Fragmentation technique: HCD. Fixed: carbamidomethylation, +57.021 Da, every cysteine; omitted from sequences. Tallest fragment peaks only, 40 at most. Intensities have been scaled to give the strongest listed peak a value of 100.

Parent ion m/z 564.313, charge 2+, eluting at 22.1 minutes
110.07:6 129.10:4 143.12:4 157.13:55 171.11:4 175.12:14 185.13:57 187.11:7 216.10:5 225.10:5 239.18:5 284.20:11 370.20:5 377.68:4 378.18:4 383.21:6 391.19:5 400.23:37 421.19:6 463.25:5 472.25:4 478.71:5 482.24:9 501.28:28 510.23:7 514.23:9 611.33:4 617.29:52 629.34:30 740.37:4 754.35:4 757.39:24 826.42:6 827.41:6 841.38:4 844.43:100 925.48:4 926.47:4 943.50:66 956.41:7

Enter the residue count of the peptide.
It has 10 residues.

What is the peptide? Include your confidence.
AIVSQQTPQR
Reliability: near certain

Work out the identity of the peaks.
m/z 157.13: a2
m/z 175.12: y1
m/z 185.13: b2
m/z 187.11: int(VS)
m/z 216.10: int(SQ)
m/z 284.20: b3
m/z 370.20: y6-H2O++
m/z 383.21: y3-NH3
m/z 400.23: y3
m/z 463.25: y8-H2O++
m/z 472.25: y8++
m/z 501.28: y4
m/z 611.33: y5-H2O
m/z 629.34: y5
m/z 740.37: y6-NH3
m/z 757.39: y6
m/z 826.42: y7-H2O
m/z 844.43: y7
m/z 925.48: y8-H2O
m/z 926.47: y8-NH3
m/z 943.50: y8

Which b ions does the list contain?
b2 and b3.

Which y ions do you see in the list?
y1, y3, y4, y5, y6, y7 and y8.